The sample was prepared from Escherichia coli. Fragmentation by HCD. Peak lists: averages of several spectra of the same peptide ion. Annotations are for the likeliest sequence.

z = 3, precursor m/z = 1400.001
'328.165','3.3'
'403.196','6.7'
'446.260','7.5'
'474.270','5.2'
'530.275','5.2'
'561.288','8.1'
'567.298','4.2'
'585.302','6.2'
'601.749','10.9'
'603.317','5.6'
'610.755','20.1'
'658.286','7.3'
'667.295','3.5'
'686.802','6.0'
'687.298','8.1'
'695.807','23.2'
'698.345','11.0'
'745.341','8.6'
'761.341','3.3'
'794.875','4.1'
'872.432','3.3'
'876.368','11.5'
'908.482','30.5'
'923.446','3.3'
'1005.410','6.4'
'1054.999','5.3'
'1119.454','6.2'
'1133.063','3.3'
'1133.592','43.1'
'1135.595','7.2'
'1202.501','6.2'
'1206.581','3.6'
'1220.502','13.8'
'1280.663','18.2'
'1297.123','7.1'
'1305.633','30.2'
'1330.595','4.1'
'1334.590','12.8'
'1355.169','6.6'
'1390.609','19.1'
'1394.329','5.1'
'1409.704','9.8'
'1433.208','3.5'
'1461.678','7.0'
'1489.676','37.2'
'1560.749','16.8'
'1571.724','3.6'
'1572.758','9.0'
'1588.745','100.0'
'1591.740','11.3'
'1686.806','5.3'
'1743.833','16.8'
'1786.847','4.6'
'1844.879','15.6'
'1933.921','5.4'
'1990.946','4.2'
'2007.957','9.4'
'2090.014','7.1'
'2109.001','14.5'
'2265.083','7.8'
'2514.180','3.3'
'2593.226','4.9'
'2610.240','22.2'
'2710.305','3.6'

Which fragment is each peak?
446.26,y4
561.29,y5
698.35,y6
908.48,y8
1133.59,y10
567.30,y10(2+)
1280.66,y11
1409.70,y12
1572.76,y13
1686.81,y14
1743.83,y15
1844.88,y16
2007.96,y17
2109.00,y18
1055.00,y18(2+)
2265.08,y20
1206.58,y21(2+)
2610.24,y23
1305.63,y23(2+)
1355.17,y24(2+)
1433.21,y26(2+)
530.28,b4
761.34,b6
876.37,b7
1005.41,b8
1119.45,b9
1220.50,b10
610.76,b10(2+)
667.30,b11(2+)
1390.61,b12
695.81,b12(2+)
1489.68,b13
745.34,b13(2+)
1588.75,b14
794.88,b14(2+)
1786.85,b16
1933.92,b17
1990.95,b18
2090.01,b19
2593.23,y23-17
1297.12,y23-17(2+)
1202.50,b10-18
601.75,b10-18(2+)
658.29,b11-18(2+)
686.80,b12-18(2+)
687.30,b12-17(2+)
1571.72,b14-17
1461.68,a13
1560.75,a14
1394.33,precursor-17(3+)
403.20,PTFG internal
603.32,PTFGVT internal

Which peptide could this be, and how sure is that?
RMIEAC[Carbamidomethyl]DENTIGVVPTFGVTYTGNYEFPQPLHDALDK
Reliability: confident, 99%

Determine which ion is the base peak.
m/z 1588.745 is assigned as b14, that is, the first 14 residues (RMIEACDENTIGVV), charge 1+.

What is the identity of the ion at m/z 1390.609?
The peak at m/z 1390.609 belongs to b12, i.e. the first 12 residues (RMIEACDENTIG), charge 1+.

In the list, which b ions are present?
b4, b6, b7, b8, b9, b10, b11, b12, b13, b14, b16, b17, b18 and b19.

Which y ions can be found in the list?
y4, y5, y6, y8, y10, y11, y12, y13, y14, y15, y16, y17, y18, y20, y21, y23, y24 and y26.